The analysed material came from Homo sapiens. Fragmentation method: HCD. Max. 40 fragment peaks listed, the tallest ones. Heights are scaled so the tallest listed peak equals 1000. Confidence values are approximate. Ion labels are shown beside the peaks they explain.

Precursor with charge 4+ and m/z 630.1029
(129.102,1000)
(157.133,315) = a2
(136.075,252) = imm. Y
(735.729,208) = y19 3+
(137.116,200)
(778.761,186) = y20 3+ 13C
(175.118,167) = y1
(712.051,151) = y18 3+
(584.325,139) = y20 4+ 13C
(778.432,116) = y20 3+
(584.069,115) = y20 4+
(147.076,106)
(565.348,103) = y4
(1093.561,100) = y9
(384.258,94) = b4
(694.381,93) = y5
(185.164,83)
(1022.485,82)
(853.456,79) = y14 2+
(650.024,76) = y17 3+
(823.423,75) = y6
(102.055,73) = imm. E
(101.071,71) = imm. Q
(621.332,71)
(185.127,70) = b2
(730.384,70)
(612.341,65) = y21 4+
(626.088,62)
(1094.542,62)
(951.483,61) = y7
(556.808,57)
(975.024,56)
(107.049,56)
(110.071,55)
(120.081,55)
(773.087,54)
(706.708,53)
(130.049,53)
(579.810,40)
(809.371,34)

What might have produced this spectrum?
ALKAWGGKKENLKAAQEEYVKR, probability 99%